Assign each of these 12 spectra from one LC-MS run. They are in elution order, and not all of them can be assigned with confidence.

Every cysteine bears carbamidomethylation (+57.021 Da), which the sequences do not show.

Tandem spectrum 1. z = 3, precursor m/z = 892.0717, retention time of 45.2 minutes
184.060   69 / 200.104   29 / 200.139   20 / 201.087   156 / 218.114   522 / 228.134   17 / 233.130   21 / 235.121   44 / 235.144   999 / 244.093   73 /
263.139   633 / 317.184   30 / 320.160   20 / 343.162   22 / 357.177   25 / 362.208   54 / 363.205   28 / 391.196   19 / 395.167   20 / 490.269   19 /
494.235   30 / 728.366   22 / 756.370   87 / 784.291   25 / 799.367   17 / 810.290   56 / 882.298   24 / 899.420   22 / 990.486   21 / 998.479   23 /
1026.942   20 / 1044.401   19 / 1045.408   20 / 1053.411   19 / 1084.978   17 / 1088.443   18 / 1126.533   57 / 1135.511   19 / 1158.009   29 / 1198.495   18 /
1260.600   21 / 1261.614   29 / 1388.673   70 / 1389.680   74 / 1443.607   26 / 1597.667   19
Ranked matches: none found

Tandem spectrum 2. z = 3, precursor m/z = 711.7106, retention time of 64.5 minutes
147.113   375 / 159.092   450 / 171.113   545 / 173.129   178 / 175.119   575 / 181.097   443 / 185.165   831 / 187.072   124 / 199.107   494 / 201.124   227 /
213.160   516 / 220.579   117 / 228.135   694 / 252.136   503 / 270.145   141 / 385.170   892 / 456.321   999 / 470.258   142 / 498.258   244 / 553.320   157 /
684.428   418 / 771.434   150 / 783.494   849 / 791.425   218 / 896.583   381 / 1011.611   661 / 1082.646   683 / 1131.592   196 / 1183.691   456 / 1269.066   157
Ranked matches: no confident match
Part of the spectrum fits: AAPTADIVVEPLVK, charge 2, m/z 711.91; its peaks: 147.113 is y1; 456.321 is y4; 684.428 is y6; 783.494 is y7; 896.583 is y8; 1011.611 is y9; 1082.646 is y10; 1183.691 is y11

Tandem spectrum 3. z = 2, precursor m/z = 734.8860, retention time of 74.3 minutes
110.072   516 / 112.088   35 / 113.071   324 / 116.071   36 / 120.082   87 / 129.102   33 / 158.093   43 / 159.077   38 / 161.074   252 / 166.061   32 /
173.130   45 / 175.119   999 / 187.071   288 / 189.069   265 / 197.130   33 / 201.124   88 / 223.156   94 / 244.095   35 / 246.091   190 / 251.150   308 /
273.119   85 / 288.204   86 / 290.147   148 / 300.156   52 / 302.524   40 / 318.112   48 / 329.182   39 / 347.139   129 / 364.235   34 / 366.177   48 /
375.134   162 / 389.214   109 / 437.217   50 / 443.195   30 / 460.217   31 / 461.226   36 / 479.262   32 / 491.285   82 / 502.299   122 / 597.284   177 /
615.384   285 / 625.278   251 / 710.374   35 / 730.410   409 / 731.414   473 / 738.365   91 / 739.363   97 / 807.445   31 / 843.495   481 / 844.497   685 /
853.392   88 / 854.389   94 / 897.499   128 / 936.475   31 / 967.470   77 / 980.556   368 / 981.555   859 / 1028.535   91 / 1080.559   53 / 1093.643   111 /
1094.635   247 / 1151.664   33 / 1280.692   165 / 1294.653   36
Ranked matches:
#1 GMGELHLDILVDR isolated at M+1 | 90%
Identified fragments: 110.072 is imm(H); 112.088 is imm(R-NH3); 158.093 is y1-NH3; 159.077 is internal-GE-CO; 161.074 is a2; 175.119 is y1; 187.071 is internal-GE; 189.069 is b2; 223.156 is internal-LH-CO; 246.091 is b3; 251.150 is internal-LH; 273.119 is y2-NH3; 290.147 is y2; 300.156 is internal-GEL; 318.112 is internal-MGE; 347.139 is a4; 364.235 is internal-LHL; 366.177 is internal-HLD; 375.134 is b4; 389.214 is y3; 437.217 is internal-GELH; 479.262 is internal-LHLD; 502.299 is y4; 597.284 is a6; 615.384 is y5; 625.278 is b6; 730.410 is y6; 731.414 is y6 M+1; 738.365 is b7; 739.363 is b7 M+1; 843.495 is y7; 844.497 is y7 M+1; 853.392 is b8; 854.389 is b8 M+1; 980.556 is y8; 981.555 is y8 M+1; 1093.643 is y9

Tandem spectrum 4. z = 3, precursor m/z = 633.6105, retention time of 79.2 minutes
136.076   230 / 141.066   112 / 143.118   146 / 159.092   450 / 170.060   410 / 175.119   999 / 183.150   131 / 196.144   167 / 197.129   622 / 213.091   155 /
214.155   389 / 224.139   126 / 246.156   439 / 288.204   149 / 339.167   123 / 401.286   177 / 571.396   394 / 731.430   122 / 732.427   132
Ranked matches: unknown

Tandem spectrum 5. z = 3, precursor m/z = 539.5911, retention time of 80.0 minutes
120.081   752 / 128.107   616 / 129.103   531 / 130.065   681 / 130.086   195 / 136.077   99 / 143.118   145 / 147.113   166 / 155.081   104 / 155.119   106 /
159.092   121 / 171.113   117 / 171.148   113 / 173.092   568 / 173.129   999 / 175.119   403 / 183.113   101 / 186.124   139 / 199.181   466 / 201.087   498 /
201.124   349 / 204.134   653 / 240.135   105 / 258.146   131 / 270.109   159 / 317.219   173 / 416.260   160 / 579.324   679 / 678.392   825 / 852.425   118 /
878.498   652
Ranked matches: unknown

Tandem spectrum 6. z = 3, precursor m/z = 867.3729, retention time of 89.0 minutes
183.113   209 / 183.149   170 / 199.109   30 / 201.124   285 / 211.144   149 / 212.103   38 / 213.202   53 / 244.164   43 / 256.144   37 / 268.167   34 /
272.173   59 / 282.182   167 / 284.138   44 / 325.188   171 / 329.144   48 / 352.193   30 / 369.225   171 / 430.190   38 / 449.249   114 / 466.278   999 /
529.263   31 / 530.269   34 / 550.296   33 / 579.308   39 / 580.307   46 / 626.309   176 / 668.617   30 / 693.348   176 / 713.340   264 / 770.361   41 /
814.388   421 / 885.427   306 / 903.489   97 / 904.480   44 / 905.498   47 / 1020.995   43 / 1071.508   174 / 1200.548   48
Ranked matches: no reliable match

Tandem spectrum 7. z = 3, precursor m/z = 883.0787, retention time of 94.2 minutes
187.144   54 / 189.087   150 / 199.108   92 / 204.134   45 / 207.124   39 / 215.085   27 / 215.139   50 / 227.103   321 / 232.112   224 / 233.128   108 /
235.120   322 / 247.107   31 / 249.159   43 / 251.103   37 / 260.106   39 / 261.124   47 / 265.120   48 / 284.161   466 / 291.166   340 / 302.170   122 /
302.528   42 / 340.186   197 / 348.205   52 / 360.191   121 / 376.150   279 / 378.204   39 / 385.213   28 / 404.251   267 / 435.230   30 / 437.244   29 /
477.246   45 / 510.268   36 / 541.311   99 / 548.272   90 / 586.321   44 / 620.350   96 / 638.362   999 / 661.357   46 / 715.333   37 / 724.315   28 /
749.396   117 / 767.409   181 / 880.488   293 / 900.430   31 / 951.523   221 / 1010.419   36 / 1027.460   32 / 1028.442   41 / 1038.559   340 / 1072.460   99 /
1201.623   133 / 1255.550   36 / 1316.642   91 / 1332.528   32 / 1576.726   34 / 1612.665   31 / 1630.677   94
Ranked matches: unknown

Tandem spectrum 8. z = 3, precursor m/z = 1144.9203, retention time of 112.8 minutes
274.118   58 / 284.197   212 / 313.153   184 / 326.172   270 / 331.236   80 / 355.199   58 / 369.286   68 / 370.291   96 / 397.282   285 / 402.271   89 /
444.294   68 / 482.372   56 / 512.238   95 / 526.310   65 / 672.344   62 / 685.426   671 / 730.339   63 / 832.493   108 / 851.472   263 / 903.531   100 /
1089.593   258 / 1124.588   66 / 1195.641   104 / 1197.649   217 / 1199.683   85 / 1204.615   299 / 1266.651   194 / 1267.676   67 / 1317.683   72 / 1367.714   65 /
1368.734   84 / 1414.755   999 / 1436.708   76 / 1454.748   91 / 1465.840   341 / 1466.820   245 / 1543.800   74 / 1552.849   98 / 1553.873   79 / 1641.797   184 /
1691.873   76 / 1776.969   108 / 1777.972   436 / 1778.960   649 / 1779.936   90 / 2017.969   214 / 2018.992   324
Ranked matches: no confident match

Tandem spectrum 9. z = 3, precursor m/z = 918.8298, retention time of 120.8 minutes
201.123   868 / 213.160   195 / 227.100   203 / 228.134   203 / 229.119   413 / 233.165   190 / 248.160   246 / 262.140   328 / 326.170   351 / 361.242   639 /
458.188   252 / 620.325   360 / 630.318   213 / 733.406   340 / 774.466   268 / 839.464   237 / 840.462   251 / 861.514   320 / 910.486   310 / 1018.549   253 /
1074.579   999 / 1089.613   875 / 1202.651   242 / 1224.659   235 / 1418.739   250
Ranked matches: unknown

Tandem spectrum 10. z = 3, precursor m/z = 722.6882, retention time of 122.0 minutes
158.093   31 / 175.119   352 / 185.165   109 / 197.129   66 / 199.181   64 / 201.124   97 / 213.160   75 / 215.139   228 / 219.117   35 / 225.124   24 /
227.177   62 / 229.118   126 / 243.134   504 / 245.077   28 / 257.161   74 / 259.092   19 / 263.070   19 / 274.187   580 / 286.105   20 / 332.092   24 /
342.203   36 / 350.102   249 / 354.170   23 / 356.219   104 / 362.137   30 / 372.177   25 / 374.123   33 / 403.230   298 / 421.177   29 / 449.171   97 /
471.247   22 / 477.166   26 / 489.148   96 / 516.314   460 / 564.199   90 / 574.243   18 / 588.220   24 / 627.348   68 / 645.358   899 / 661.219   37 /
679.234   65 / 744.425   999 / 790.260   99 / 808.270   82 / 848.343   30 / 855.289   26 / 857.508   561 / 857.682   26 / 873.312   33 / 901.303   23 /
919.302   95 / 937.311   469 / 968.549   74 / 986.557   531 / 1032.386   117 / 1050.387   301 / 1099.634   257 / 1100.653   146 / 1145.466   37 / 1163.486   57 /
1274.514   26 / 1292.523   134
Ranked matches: no reliable match

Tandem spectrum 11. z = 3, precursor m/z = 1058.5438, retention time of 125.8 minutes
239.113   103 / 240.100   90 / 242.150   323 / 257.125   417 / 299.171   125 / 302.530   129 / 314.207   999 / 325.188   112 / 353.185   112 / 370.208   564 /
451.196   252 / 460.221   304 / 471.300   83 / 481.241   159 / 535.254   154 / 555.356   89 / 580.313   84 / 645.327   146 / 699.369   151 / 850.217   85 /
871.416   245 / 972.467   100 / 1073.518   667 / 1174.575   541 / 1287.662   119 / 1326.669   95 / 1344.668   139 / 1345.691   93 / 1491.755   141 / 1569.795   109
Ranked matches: unidentified

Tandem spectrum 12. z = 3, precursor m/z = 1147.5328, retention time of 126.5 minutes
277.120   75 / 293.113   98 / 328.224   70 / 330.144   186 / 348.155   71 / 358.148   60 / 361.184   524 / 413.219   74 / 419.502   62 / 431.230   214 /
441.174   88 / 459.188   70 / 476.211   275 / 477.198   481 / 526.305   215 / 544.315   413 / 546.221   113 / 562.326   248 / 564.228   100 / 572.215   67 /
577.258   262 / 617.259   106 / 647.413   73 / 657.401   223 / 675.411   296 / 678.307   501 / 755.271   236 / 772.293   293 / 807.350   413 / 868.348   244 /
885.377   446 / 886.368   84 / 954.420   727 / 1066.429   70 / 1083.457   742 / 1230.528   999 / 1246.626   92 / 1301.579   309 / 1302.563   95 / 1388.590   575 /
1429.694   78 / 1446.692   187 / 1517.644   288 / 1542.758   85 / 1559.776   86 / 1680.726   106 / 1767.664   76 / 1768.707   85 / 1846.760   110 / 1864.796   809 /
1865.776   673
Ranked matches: no peptide assigned

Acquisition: Sample origin: Microbacterium sp. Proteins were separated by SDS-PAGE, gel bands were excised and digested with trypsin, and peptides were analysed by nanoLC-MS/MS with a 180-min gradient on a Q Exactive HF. The sample: strain: HG3. Proteins were cut into peptides with trypsin. MS used: Q Exactive HF.